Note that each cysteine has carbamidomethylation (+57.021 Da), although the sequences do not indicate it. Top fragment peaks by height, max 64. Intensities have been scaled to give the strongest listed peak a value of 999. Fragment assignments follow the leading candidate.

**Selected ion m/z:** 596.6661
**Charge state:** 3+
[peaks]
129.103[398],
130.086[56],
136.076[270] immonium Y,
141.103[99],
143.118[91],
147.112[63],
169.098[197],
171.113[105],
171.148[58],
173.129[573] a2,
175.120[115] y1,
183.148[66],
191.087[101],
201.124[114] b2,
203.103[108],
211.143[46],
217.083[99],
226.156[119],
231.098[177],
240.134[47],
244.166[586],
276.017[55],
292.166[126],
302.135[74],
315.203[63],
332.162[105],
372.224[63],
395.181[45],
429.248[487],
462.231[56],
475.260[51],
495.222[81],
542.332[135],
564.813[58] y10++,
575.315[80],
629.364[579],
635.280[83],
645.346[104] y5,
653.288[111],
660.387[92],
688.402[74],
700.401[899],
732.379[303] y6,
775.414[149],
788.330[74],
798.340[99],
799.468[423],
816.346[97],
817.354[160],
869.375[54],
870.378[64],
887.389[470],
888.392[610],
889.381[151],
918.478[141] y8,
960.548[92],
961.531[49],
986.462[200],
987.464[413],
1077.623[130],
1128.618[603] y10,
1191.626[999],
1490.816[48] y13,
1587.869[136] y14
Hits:
1) SIPAYKPLSVSGYHIR (0.90)
Mods: none
Mass error: +1.9 ppm
Neutral mass: 1786.976 Da
Stretches of unproven order: S1-I2, A4-K6, P7-L8, S9-V10, G12-I15

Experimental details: The sample comes from Streptomyces rimosus subsp. rimosus. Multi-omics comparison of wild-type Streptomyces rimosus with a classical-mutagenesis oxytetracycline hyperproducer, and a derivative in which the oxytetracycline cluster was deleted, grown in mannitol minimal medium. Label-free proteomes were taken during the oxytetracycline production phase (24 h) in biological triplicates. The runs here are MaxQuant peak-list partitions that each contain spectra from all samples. The sample: material: cells. Proteins were digested with trypsin. Spectra from Q Exactive HF. Peaks come from MaxQuant's processed lists, in which most multiply charged fragments are given as 1+.